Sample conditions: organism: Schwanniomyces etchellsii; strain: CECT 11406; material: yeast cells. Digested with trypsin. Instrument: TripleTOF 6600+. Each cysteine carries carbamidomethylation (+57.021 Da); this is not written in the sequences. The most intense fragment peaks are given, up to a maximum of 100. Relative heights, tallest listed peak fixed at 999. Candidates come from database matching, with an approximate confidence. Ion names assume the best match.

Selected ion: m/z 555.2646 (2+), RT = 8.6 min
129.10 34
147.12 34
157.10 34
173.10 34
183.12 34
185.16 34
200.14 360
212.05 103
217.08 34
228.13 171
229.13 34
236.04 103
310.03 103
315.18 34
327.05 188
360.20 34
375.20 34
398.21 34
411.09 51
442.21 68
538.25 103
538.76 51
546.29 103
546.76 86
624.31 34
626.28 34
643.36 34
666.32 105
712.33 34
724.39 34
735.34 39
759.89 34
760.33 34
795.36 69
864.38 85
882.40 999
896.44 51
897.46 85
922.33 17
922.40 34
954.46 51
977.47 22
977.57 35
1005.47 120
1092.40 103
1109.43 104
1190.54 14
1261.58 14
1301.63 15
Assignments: 200.14 = a2; 228.13 = b2; 229.13 = y2-NH3; 375.20 = y3; 666.32 = y5; 735.34 = b6; 795.36 = y6; 864.38 = b7; 882.40 = y7; 977.47 = y8-H2O
Leading candidate: NLSEQYEAR 0.99
Modified residues: none
Formula: C46H72N14O18
Error: -0.2 ppm
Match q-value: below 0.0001
Measured neutral mass: 1108.515 Da
Order not shown by the fragments: N1-L2, Q5-Y6, A8-R9